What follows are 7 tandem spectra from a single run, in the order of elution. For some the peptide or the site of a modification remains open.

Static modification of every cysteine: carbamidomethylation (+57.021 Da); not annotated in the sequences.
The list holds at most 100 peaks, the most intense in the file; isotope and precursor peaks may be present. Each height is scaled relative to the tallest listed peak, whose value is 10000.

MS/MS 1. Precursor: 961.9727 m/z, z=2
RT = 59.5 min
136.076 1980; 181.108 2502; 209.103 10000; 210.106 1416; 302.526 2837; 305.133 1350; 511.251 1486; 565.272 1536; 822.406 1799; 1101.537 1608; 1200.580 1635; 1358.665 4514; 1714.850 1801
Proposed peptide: HANEISAVTNQ[Deamidated]FVNSYK (very low); or HANEISAVTN[Deamidated]QFVNSYK (very low); or HANEISAVTNQFVNSYK isolated at M+1 (very low)
Annotation, assuming the first:
imm Y: 136.08
a2: 181.11
b2: 209.10
b2 iso1: 210.11
b3-H2O: 305.13
y4: 511.25
b5: 565.27
b8: 822.41
y9: 1101.54
y10: 1200.58
y12: 1358.67
y15: 1714.85

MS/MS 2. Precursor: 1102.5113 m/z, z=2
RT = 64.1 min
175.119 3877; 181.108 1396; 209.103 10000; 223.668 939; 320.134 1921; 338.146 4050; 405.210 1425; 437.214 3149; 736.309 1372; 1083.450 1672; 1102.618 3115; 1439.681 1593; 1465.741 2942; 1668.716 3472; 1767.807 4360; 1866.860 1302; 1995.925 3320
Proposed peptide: HAEVVN[Deamidated]DEIIAFESEDTER (low); or HAEVVNDEIIAFESEDTER isolated at M+1 (very low)
From protein: DNA gyrase subunit B (gyrB, A0AAJ5VBE1)
Residues: 279-297
Annotation, assuming the first:
y1: 175.12
a2: 181.11
b2: 209.10
b3-H2O: 320.13
b3: 338.15
y3: 405.21
b4: 437.21
y6: 736.31
y9: 1083.45
y14: 1668.72
y15: 1767.81
y16: 1866.86
y17: 1995.93

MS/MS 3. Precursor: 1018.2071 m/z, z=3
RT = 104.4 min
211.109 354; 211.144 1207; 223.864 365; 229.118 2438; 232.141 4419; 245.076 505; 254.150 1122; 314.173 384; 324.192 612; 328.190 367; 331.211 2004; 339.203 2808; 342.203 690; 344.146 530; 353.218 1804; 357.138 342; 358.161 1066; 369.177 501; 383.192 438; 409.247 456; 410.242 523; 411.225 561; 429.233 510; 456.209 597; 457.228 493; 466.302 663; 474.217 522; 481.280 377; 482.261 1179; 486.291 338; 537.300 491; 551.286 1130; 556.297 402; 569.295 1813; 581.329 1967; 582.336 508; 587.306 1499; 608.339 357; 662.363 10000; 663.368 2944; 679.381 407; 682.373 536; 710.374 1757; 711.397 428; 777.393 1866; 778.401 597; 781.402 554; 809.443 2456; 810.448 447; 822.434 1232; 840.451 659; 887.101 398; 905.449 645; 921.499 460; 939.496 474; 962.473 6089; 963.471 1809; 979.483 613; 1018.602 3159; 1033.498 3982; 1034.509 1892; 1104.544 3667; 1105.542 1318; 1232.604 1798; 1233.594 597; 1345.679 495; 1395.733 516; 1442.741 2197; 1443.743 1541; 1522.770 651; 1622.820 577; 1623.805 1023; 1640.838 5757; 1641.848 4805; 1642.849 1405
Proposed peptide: EVLSTAPGVVLDEVPTPLQ[Deamidated]AAGKDPSFVGR isolated at M+2 (very low); or EVLSTAPGVVLDEVPTPLQAAGKDPSFVGR isolated at M+3 (very low)
Annotation, assuming the first:
b2-H2O: 211.11
b2: 229.12
y2: 232.14
internal-PGV: 254.15
internal-LQ[Deamidated]A: 314.17
b3-H2O: 324.19
y3: 331.21
b3: 342.20
internal-DEV: 344.15
internal-PGVV: 353.22
internal-LDE: 358.16
internal-PTPL: 409.25
b4-H2O: 411.23
b4: 429.23
internal-VLDE: 457.23
internal-PGVVL: 466.30
internal-PLQ[Deamidated]AA: 482.26
internal-PGVVLD: 581.33
internal-PGVVLD iso1: 582.34
y6: 662.36
y6 iso1: 663.37
y7: 777.39
y7 iso1: 778.40

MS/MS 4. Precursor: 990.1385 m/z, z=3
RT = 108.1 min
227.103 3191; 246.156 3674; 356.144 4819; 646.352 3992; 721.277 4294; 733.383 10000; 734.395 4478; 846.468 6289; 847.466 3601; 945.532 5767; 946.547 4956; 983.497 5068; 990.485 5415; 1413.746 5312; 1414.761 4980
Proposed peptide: GAAAFAADSAPAMEYEPEEIVISATVEAR isolated at M+2 (low)
Annotation:
internal-EP: 227.10
y2: 246.16
internal-EPE: 356.14
y6: 646.35
y7: 733.38
y8: 846.47
y8 iso1: 847.47
y9: 945.53
y13: 1413.75
y13 iso1: 1414.76

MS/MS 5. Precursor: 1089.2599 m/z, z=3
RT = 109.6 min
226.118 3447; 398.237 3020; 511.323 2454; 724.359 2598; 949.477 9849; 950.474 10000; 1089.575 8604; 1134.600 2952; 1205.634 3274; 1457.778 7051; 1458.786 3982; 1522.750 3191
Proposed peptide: LVGQLVGAFWDVHTAVLPQLGIPQPDDIHK isolated at M+2 (low)
Annotation:
internal-PQ: 226.12
b4: 398.24
b5: 511.32
y6: 724.36
y8: 949.48
y8 iso1: 950.47
y13: 1457.78
y13 iso1: 1458.79

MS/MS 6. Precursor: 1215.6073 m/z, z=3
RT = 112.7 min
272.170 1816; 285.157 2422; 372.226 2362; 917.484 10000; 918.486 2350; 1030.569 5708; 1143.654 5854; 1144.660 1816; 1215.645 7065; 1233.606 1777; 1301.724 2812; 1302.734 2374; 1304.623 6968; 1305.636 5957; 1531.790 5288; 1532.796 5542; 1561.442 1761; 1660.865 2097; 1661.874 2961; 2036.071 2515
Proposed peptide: NAVASGVDRSEFAPETLTHETESALLGALQEFPR isolated at M+2 (high)
Elemental formula: C158H248N44O55
Annotation:
y2: 272.17
b3: 285.16
y8: 917.48
y8 iso1: 918.49
y9: 1030.57
y10: 1143.65
y10 iso1: 1144.66
y12: 1301.72
y12 iso1: 1302.73
b13: 1304.62
b13 iso1: 1305.64
y15: 1660.87
y15 iso1: 1661.87

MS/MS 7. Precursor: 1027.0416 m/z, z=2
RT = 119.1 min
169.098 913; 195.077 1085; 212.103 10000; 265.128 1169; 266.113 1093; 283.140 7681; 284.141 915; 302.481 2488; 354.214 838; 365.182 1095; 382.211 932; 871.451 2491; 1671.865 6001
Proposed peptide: NPAVPEQLDELVLWATEK isolated at M+1 (low); or NPAVPEQ[Deamidated]LDELVLWATEK (very low)
Annotation, assuming the first:
internal-PA: 169.10
b2-NH3: 195.08
b2: 212.10
b3-H2O: 265.13
b3-NH3: 266.11
b3: 283.14
b3 iso1: 284.14
a4: 354.21
b4-NH3: 365.18
b4: 382.21

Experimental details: The sample was obtained from Microbacterium sp. Conditions of this sample: strain: HG3. The digestion used trypsin. The data come from Q Exactive HF.